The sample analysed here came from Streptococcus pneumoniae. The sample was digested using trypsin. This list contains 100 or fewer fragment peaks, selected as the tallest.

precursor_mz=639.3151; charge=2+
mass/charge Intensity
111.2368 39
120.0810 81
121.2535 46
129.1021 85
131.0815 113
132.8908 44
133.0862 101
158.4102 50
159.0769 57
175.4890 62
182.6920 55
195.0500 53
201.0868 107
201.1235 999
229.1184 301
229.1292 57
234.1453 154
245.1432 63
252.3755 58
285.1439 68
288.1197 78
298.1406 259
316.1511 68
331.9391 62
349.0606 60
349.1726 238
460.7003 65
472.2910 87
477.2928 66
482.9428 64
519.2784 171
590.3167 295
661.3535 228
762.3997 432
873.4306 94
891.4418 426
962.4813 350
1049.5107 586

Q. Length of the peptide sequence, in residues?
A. Length: 13 residues.

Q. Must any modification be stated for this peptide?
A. No, there is none to report.

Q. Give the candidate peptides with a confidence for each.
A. DLSAETAAGIDSK (prob. 99%)

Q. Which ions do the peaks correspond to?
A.
129.1021 y1-H2O
131.0815 int. SA-CO
159.0769 int. SA
201.0868 int. AE
201.1235 a2
229.1184 b2
234.1453 y2
288.1197 int. SAE
298.1406 b3-H2O
316.1511 b3
349.1726 y3
519.2784 y5
590.3167 y6
661.3535 y7
762.3997 y8
873.4306 y9-H2O
891.4418 y9
962.4813 y10
1049.5107 y11